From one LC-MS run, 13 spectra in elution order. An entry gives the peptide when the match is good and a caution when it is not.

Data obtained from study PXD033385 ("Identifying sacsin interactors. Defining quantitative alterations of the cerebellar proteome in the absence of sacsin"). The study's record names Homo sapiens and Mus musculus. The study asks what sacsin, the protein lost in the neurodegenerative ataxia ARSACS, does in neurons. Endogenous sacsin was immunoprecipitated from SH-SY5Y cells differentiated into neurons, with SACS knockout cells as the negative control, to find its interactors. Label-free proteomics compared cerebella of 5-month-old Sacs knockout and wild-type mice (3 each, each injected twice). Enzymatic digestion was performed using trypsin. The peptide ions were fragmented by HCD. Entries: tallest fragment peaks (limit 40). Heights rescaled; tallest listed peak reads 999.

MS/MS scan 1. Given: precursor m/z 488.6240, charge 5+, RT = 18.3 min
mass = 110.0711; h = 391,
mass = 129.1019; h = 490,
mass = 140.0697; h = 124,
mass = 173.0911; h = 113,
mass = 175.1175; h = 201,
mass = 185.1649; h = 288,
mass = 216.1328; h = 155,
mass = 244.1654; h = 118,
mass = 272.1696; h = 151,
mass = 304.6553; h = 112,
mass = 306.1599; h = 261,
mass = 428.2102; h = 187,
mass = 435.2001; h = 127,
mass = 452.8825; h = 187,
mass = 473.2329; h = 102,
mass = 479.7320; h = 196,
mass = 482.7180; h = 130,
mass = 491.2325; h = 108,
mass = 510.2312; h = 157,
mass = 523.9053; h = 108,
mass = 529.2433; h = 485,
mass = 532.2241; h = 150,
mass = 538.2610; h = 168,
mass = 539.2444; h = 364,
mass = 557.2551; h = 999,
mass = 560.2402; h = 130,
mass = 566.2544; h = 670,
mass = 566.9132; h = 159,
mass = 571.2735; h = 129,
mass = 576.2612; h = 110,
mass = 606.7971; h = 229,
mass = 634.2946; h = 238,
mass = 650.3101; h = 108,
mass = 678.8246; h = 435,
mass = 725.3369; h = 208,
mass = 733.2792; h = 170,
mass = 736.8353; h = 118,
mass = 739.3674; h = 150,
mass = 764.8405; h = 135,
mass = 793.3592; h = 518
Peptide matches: {"ET(-18.01)SKEPAEGGDGSHRLGDAQEMR": "30%", "ETSKE(-18.01)PAEGGDGSHRLGDAQEMR": "25%", "ETS(-18.01)KEPAEGGDGSHRLGDAQEMR": "15%", "E(-18.01)TSKEPAEGGDGSHRLGDAQEMR": "10%"}
Localization is not certain.
Fragment annotation (top candidate): 175.1175 (y1); 306.1599 (y2); 435.2001 (y3); 634.2946 (y5); 538.2610 (y9++); 606.7971 (y10++); 650.3101 (y11++); 678.8246 (y12++); 452.8825 (y12+++); 491.2325 (y13+++); 764.8405 (y14++); 510.2312 (y14+++); 793.3592 (y15++); 529.2433 (y15+++); 428.2102 (b4); 557.2551 (b5); 725.3369 (b7); 539.2444 (b5-H2O); 216.1328 (internal SK); 110.0711 (immonium H)

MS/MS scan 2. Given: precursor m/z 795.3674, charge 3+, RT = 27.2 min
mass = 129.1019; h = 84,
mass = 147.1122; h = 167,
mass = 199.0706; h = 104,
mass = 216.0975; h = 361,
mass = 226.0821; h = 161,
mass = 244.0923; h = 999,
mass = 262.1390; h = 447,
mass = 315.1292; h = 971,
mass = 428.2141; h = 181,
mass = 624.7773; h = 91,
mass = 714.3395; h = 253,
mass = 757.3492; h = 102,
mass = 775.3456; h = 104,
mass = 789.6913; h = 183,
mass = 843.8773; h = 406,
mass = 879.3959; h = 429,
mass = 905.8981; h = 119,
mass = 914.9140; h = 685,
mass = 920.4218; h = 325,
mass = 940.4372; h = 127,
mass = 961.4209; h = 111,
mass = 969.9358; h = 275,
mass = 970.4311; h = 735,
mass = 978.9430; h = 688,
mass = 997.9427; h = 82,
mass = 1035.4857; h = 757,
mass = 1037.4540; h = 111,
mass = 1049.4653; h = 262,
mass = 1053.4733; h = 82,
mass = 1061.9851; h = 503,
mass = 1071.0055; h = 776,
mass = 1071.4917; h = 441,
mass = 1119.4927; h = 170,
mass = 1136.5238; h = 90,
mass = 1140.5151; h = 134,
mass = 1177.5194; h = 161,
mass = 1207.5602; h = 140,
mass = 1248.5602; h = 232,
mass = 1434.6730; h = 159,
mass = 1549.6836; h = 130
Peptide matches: {"NEAIQAAHDSVAQEGQCRVDDK": "99%"}
Molecular formula: C95H154N32O38S | Intensity explained: 91% | From protein: Ubiquitin carboxyl-terminal hydrolase isozyme L1 (Uchl1, Q9R0P9) | Residues the ladder does not order: G15-D20
Fragment annotation: 147.1122 (y1); 262.1390 (y2); 920.4218 (y8); 1049.4653 (y9); 1177.5194 (y10); 1248.5602 (y11); 624.7773 (y11++); 1434.6730 (y13); 1549.6836 (y14); 775.3456 (y14++); 843.8773 (y15++); 879.3959 (y16++); 914.9140 (y17++); 978.9430 (y18++); 1035.4857 (y19++); 1071.0055 (y20++); 714.3395 (y20+++); 757.3492 (y21+++); 244.0923 (b2); 315.1292 (b3); 428.2141 (b4); 1037.4540 (b10); 1136.5238 (b11); 1207.5602 (b12); 1061.9851 (b20++); 1119.4927 (b21++); 129.1019 (y1-H2O); 969.9358 (y18-H2O++); 970.4311 (y18-NH3++); 226.0821 (b2-H2O); 1053.4733 (b20-NH3++); 216.0975 (a2); 789.6913 (precursor-NH3+++)

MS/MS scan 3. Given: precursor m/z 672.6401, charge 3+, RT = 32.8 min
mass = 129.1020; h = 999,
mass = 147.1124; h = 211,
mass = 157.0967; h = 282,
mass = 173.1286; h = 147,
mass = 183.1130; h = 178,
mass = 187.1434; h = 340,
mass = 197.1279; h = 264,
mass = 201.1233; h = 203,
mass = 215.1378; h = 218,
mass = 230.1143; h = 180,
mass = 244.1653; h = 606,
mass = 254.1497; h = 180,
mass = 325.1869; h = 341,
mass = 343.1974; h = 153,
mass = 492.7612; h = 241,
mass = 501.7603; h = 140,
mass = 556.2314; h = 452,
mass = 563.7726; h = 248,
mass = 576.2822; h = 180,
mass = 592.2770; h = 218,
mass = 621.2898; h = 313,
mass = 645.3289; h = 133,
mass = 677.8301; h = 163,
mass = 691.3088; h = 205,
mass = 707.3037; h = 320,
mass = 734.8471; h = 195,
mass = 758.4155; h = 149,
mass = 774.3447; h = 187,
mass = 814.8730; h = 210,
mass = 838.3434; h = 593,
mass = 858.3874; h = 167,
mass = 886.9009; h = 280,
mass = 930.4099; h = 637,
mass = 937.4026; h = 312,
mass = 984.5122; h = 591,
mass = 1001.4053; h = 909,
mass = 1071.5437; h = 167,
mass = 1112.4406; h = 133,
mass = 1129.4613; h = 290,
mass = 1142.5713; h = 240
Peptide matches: {"GVSGSC(+57.02)NIDVVC(+57.02)PE(-18.01)GDGRR": "20%", "GVSGSC(+57.02)NIDVVC(+57.02)PEGD(-18.01)GRR": "15%"}
Localization is not certain.
Fragment annotation (top candidate): 563.7726 (y10++); 621.2898 (y11++); 677.8301 (y12++); 734.8471 (y13++); 814.8730 (y14++); 858.3874 (y15++); 886.9009 (y16++); 930.4099 (y17++); 157.0967 (b2); 129.1020 (a2)

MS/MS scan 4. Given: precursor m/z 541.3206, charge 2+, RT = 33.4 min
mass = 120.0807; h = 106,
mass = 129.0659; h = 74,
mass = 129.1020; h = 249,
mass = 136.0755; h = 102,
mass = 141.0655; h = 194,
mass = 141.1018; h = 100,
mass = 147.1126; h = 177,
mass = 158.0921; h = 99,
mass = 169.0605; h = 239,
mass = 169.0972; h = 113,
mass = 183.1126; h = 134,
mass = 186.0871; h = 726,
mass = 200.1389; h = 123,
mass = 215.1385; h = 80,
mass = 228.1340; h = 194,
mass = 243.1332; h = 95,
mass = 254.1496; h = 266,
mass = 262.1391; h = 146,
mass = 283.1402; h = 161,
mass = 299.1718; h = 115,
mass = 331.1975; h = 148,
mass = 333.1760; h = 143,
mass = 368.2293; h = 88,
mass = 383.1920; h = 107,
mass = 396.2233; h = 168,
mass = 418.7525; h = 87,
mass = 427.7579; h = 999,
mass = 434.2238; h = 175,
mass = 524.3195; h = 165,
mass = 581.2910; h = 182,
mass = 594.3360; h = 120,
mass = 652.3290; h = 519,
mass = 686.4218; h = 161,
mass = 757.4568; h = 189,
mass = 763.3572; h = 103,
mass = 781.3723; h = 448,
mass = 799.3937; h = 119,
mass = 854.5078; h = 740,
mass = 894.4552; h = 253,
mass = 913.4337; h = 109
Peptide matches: {"GAVPANLKPSK": "99%"}
Molecular formula: C48H84N14O14 | Intensity explained: 45% | From protein: Microtubule-associated protein 1A (Map1a, Q9QYR6) | Peptide ends: one end was not made by the enzyme | Residues the ladder does not order: G1-A2, N6-K8, P9-S10
Fragment annotation: 147.1126 (y1); 331.1975 (y3); 686.4218 (y6); 757.4568 (y7); 854.5078 (y8); 427.7579 (y8++); 129.0659 (b2); 228.1340 (b3); 396.2233 (b5); 129.1020 (y1-H2O); 418.7525 (y8-H2O++); 200.1389 (a3); 368.2293 (a5); 283.1402 (internal PAN); 299.1718 (internal ANL); 524.3195 (internal PANLK)

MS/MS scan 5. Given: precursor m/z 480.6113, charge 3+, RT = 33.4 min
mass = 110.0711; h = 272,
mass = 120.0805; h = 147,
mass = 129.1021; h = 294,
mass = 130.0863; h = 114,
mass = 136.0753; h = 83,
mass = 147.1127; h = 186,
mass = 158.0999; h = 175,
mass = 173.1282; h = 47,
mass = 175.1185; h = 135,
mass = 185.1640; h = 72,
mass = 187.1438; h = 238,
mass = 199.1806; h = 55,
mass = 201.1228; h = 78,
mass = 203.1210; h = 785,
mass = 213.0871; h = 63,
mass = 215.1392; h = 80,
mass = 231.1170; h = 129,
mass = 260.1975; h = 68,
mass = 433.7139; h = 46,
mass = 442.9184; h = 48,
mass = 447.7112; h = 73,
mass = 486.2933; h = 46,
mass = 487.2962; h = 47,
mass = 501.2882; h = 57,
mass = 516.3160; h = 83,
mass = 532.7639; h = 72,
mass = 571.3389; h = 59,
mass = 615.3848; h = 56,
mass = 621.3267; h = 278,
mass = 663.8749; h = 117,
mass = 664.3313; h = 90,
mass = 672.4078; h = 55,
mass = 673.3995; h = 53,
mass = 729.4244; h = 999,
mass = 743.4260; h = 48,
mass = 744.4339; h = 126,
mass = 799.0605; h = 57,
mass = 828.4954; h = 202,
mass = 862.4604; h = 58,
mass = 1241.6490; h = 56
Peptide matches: {"IIT(-18.01)EGASILRQEK": "25%", "IITE(-18.01)GASILRQEK": "10%"}
Localization is not certain.
Fragment annotation (top candidate): 147.1127 (y1); 673.3995 (y5); 501.2882 (y9++); 663.8749 (y12++); 442.9184 (y12+++); 129.1021 (y1-H2O); 130.0863 (y1-NH3); 199.1806 (a2)

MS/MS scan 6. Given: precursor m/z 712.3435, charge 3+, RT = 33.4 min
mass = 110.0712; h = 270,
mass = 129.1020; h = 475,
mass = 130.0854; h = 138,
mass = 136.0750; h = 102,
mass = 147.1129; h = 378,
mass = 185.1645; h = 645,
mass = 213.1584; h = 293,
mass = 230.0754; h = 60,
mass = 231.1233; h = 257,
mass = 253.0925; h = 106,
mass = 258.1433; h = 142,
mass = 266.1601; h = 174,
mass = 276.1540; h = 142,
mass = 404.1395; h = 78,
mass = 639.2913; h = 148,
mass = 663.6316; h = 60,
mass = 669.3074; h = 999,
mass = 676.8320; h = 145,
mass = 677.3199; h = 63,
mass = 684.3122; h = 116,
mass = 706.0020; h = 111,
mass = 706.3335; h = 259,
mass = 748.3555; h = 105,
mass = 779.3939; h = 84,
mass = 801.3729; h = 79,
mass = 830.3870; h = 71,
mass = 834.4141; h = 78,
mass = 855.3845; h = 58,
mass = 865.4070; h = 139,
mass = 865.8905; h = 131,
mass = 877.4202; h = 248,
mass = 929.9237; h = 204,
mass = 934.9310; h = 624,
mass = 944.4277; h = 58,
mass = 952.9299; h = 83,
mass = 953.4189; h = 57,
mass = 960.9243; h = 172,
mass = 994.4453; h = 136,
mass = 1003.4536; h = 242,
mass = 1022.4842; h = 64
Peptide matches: {"KHDSGAADLERVTDYAEEK picked at isotope +1": "99%"}
Molecular formula: C89H140N26O35 | Intensity explained: 69% | Residues the ladder does not order: S4-D8, L9-V12, T13-D14, Y15-A16
Fragment annotation: 147.1129 (y1); 276.1540 (y2); 639.2913 (y5); 855.3845 (y7); 676.8320 (y11++); 877.4202 (y16++); 934.9310 (y17++); 1003.4536 (y18++); 669.3074 (y18+++); 266.1601 (b2); 748.3555 (b14++); 865.4070 (b16++); 929.9237 (b17++); 994.4453 (b18++); 129.1020 (y1-H2O); 130.0854 (y1-NH3); 258.1433 (y2-H2O); 706.0020 (precursor-H2O+++); 706.3335 (precursor-NH3+++); 253.0925 (internal HD); 110.0712 (immonium H); 136.0750 (immonium Y)

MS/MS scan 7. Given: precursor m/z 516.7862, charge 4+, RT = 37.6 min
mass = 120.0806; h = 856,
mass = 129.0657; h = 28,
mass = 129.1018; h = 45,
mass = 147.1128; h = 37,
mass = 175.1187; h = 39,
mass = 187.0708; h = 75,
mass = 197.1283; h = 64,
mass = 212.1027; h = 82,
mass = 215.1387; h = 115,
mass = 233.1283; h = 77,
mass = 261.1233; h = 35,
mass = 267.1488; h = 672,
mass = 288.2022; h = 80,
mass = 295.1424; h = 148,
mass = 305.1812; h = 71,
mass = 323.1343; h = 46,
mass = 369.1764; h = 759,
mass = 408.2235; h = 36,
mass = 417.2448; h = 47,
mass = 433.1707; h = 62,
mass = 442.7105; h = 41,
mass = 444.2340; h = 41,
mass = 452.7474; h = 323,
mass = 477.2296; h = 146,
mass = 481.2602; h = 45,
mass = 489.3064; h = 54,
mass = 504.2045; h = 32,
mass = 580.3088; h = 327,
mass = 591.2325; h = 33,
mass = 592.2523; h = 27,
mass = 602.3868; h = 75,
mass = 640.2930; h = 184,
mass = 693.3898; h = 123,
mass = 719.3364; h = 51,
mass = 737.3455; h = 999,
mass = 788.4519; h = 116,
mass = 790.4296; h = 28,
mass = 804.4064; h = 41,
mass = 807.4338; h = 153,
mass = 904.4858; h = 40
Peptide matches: not identified

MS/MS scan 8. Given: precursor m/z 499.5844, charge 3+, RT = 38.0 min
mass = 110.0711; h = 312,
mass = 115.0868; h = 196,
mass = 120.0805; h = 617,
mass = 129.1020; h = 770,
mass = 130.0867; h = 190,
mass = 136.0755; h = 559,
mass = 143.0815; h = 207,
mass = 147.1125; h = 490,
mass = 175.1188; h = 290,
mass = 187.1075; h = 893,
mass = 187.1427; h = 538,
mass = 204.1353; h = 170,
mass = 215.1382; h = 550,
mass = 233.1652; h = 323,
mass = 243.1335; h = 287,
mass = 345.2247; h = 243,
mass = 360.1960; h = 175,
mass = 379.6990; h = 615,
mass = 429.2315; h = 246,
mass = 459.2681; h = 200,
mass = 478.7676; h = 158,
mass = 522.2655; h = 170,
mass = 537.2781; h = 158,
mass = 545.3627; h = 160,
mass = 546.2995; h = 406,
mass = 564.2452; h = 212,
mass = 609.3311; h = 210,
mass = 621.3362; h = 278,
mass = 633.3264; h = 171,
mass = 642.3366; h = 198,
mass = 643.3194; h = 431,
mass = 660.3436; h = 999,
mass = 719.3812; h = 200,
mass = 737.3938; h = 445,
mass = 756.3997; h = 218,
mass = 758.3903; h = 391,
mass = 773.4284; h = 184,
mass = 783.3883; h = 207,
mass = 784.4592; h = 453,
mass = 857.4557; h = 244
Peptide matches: {"IEESYTLNSNLGR picked at isotope +1": "99%"}
Molecular formula: C63H102N18O24 | Intensity explained: 37% | From protein: Leukocyte elastase inhibitor A (Serpinb1a, Q9D154) | Residues the ladder does not order: I1-E2, E3-T6, L11-G12
Fragment annotation: 175.1188 (y1); 345.2247 (y3); 459.2681 (y4); 546.2995 (y5); 660.3436 (y6); 773.4284 (y7); 243.1335 (b2); 642.3366 (y6-H2O); 643.3194 (y6-NH3); 756.3997 (y7-NH3); 857.4557 (y8-NH3); 429.2315 (y8-NH3++); 215.1382 (a2); 136.0755 (immonium Y)

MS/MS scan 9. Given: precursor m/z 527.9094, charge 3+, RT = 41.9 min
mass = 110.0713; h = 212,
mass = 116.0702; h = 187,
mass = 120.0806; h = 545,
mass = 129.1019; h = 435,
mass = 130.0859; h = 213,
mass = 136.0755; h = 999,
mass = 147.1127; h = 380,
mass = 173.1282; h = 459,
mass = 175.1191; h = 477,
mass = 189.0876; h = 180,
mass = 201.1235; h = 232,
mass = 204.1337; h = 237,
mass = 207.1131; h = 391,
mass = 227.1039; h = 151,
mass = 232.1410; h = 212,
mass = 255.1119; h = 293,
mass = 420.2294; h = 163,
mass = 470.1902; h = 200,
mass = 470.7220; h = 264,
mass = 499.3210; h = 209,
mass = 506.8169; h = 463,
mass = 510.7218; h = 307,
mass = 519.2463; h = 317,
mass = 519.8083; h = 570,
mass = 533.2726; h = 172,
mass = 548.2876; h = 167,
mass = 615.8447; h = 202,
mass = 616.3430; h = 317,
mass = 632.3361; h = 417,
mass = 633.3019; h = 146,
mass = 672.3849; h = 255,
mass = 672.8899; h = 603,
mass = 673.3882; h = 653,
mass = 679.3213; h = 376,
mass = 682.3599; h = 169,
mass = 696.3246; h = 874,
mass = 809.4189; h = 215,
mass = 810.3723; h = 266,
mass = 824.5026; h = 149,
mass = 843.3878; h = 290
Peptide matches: {"TVNTEPEMMQC(+57.02)LK picked at isotope +1": "99%"}
Molecular formula: C64H109N17O23S3 | Intensity explained: 20% | From protein: Kinesin-like protein KIF21A (Kif21a, Q9QXL2) | Residues the ladder does not order: T1-V2, N3-E7, C11-L12
Fragment annotation: 147.1127 (y1); 420.2294 (y3); 548.2876 (y4); 679.3213 (y5); 810.3723 (y6); 201.1235 (b2); 129.1019 (y1-H2O); 130.0859 (y1-NH3); 173.1282 (a2)

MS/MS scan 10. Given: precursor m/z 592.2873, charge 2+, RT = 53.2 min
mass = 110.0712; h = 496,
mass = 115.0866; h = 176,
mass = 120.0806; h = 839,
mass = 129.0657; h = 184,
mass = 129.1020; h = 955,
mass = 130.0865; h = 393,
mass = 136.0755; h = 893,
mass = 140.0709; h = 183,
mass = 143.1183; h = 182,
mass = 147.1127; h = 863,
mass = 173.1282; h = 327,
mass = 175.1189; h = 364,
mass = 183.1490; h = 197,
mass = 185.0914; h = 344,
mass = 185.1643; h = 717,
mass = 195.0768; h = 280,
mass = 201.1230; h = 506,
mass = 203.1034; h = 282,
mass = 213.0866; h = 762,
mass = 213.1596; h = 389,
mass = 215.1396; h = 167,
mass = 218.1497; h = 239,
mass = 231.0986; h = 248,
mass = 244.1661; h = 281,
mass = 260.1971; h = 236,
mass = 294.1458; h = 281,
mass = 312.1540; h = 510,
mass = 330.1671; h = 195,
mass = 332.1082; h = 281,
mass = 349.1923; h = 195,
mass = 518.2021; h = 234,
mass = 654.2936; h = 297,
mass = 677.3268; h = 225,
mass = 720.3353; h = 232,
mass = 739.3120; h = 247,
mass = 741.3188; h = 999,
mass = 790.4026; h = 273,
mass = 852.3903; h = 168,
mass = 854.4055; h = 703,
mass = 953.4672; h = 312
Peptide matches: {"ETVLSSW(+31.99)MAK": "85%"}
Molecular formula: C51H82N12O18S | Intensity explained: 55% | Residues the ladder does not order: E1-T2, S6-W7
Fragment annotation: 147.1127 (y1); 218.1497 (y2); 349.1923 (y3); 654.2936 (y5); 741.3188 (y6); 854.4055 (y7); 953.4672 (y8); 231.0986 (b2); 330.1671 (b3); 129.1020 (y1-H2O); 130.0865 (y1-NH3); 201.1230 (y2-NH3); 213.0866 (b2-H2O); 312.1540 (b3-H2O); 203.1034 (a2); 185.1643 (internal VL-CO); 213.1596 (internal VL)

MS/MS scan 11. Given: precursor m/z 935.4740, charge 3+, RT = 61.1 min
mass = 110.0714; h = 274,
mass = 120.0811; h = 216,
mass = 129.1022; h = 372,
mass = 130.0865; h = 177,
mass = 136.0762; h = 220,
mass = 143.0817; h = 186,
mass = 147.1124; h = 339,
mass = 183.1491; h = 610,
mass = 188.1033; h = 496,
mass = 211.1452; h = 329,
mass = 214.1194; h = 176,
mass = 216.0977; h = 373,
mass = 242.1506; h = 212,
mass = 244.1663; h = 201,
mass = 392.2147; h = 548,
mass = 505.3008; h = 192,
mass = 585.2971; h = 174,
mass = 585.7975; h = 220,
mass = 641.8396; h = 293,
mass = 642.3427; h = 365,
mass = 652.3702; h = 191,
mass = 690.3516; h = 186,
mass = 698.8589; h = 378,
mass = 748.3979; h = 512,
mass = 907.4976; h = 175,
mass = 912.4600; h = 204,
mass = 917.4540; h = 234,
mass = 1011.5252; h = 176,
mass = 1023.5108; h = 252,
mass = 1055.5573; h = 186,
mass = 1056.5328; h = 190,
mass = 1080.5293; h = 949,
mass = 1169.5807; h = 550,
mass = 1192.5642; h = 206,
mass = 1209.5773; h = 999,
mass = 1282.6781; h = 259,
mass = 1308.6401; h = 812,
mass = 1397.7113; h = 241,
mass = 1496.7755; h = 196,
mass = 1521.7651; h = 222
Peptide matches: {"SGIQVRLGEDNINVVEGNEQFISASK picked at isotope +1": "55%", "SGIQVRLGEDNIN(+0.98)VVEGNEQFISASK": "35%"}
Deamidation and a 13C precursor both add about 1 Da.
From protein: Serine protease 1 (PRSS1, P00760)
Fragment annotation (top candidate): 147.1124 (y1); 392.2147 (y4); 505.3008 (y5); 652.3702 (y6); 1023.5108 (y9); 1080.5293 (y10); 1209.5773 (y11); 1308.6401 (y12); 1521.7651 (y14); 1055.5573 (b10); 1169.5807 (b11); 585.2971 (b11++); 1282.6781 (b12); 641.8396 (b12++); 698.8589 (b13++); 748.3979 (b14++); 129.1022 (y1-H2O); 130.0865 (y1-NH3); 1192.5642 (y11-NH3); 690.3516 (b13-NH3++); 214.1194 (internal NV); 242.1506 (internal IQ); 120.0811 (immonium F); 585.7975 (b11++ isotope); 642.3427 (b12++ isotope)

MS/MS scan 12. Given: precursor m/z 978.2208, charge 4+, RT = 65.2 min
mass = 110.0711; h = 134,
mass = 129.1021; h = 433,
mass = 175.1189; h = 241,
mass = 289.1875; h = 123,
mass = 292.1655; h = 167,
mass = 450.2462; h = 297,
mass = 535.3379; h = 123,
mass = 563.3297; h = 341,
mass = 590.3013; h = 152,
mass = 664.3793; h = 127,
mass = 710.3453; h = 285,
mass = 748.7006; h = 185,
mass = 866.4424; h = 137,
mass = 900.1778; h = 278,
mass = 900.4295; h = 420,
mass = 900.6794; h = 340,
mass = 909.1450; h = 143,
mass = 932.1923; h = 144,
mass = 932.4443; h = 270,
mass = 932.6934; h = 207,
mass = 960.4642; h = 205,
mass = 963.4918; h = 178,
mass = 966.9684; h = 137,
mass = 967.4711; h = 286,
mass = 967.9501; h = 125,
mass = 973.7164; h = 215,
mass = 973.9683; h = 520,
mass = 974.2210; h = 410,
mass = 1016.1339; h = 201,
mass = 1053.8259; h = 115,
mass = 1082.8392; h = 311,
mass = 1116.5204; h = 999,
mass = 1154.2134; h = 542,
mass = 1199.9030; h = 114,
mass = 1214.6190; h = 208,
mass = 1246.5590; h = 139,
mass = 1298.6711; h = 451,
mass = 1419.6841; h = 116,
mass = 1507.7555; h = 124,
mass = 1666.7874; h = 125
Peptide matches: {"ALGAHLTSICTPEEQDFVNDRYREYQWIGLNDR": "90%"}
Molecular formula: C171H257N49O55S | Intensity explained: 59% | From protein: Brevican core protein (Bcan, Q61361) | Residues the ladder does not order: G3-A4, C10-D16, F17-D20, R21-D32
Fragment annotation: 175.1189 (y1); 590.3013 (y13+++); 748.7006 (y17+++); 1016.1339 (y24+++); 1053.8259 (y25+++); 1082.8392 (y26+++); 1116.5204 (y27+++); 1154.2134 (y28+++); 1199.9030 (y29+++); 932.1923 (y31++++); 960.4642 (y32++++); 450.2462 (b5); 563.3297 (b6); 664.3793 (b7); 1666.7874 (b16); 535.3379 (a6); 973.7164 (precursor-H2O++++); 973.9683 (precursor-NH3++++); 110.0711 (immonium H); 932.4443 (y31++++ isotope); 932.6934 (y31++++ 2nd isotope); 974.2210 (precursor-NH3++++ isotope)

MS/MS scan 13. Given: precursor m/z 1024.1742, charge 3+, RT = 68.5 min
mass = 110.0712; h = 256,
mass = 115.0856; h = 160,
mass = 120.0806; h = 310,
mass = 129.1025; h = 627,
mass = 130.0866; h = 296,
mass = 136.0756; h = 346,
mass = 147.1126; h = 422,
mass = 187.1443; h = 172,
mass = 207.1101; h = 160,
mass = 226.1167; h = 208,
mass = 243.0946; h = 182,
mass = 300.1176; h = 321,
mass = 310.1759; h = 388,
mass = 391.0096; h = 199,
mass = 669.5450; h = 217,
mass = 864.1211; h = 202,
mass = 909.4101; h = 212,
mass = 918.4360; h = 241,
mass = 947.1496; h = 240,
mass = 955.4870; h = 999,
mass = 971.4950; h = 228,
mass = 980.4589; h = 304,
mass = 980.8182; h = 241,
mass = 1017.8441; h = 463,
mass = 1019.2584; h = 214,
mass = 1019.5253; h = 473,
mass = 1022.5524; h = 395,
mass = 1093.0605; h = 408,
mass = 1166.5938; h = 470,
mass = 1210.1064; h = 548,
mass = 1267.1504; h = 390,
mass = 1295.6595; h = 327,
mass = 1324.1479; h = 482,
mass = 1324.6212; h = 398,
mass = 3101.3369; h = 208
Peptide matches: {"ETSYGLSFFKPQPGNFERNFSVNLYK picked at isotope +1": "90%"}
Molecular formula: C143H205N35O41 | Intensity explained: 56% | From protein: Sorting and assembly machinery component 50 homolog (Samm50, Q8BGH2) | Residues the ladder does not order: E1-T2, S3-L6, P11-L24
Fragment annotation: 147.1126 (y1); 310.1759 (y2); 955.4870 (y16++); 1019.5253 (y17++); 1093.0605 (y18++); 1166.5938 (y19++); 1210.1064 (y20++); 947.1496 (y24+++); 129.1025 (y1-H2O); 130.0866 (y1-NH3); 300.1176 (b3-H2O); 1017.8441 (precursor-H2O+++); 226.1167 (internal PQ); 120.0806 (immonium F); 136.0756 (immonium Y)